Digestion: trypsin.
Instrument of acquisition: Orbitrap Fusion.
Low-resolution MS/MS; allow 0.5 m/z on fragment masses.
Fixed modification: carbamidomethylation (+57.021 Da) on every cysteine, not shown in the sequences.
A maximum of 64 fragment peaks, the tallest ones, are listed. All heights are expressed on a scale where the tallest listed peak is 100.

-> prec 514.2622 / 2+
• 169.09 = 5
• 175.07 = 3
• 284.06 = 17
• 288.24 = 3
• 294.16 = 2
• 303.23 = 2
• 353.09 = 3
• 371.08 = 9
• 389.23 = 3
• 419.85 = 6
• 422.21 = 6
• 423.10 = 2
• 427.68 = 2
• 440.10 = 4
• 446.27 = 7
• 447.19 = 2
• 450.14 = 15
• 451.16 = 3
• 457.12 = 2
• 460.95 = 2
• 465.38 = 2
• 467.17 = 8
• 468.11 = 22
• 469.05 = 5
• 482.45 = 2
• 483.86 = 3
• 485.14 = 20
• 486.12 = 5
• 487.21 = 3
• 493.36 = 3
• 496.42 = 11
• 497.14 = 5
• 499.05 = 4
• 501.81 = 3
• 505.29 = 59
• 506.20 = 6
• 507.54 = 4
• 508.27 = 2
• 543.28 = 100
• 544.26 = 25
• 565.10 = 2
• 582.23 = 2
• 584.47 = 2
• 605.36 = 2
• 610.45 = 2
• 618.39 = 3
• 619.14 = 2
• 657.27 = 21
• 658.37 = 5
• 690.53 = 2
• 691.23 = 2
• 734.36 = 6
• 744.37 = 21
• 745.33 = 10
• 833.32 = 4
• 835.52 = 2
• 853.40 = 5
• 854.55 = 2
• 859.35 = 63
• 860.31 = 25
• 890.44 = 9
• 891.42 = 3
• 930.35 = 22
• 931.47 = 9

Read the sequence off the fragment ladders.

Charge 2+ and m/z 514.2622 put the neutral mass of the precursor at 1026.510 Da.

y series, read from the C-terminus, starting from water plus a proton (19.018):
y1 175.07: +156.05 = R
y2 288.24: +113.17 = L/I
y3 389.23: +100.99 = T
y4 446.27: +57.04 = G
y5 543.28: +97.01 = P
y6 657.27: +113.99 = N
y7 744.37: +87.10 = S
y8 859.35: +114.98 = D
y9 930.35: +71.00 = A
Step from the final y ion to the whole peptide (MH+): 97.17 = P

The b series is read from the N-terminus and starts from a proton (1.007):
b2 169.09: +168.08 = possibly A + P (order not shown)
b3 284.06: +114.97 = D
b4 371.08: +87.02 = S
b5 485.14: +114.06 = N
b6 582.23: +97.09 = P
b? 853.40: +271.17 = possibly D + R (order not shown)
Going from the last b ion to the whole peptide (MH+ minus water): 156.11 = R

Match = PADSNPGTIR, mass (calc.) = 1026.509 Da. Note that the steps do not separate L from I.

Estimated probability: 0.99
Fragment assignments: b2 169.09; y1 175.07; b3 284.06; y2 288.24; b4-H2O 353.09; b4 371.08; y3 389.23; y4 446.27; y4 isotope 447.19; b5-H2O 467.17; b5-NH3 468.11; b5-NH3 isotope 469.05; b5 485.14; b5 isotope 486.12; parent-H2O 2+ 505.29; y5 543.28; y5 isotope 544.26; b6-NH3 565.10; b6 582.23; y6 657.27; y6 isotope 658.37; y7 744.37; y7 isotope 745.33; b9 853.40; b9 isotope 854.55; y8 859.35; y8 isotope 860.31; y9 930.35; y9 isotope 931.47